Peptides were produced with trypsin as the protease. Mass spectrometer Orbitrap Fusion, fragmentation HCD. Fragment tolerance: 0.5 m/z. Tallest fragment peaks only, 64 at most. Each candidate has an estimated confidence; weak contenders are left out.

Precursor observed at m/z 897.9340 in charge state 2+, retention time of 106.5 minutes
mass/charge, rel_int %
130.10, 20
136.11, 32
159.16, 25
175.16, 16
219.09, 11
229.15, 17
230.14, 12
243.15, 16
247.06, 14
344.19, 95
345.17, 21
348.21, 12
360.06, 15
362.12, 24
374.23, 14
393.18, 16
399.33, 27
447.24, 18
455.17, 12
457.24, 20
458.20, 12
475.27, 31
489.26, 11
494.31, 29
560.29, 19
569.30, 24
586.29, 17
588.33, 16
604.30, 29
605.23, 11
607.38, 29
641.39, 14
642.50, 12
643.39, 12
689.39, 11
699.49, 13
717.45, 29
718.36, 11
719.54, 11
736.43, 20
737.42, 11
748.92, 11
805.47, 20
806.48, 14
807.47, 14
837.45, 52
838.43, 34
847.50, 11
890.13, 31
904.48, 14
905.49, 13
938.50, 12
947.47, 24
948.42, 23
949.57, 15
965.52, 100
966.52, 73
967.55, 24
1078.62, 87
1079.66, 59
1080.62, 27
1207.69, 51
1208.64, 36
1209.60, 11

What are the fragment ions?
ion	m/z
y1	175.16
y3	393.18
y4	494.31
y5	607.38
y6	736.43
y7	837.45
y8	965.52
y9	1078.62
y10	1207.69
b2	229.15
b3	344.19
b4	475.27
b5	588.33
b6	717.45
b4-H2O	457.24
a4	447.24
a5	560.29
a6	689.39
b6 M+1	718.36
y6 M+1	737.42
y7 M+1	838.43
y8 M+1	966.52
y9 M+1	1079.66
y10 M+1	1208.64

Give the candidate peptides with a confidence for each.
1) LDDMLEIQTEITSMR (99%)

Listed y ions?
y1, y3, y4, y5, y6, y7, y8, y9 and y10.

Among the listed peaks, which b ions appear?
b2, b3, b4, b5 and b6.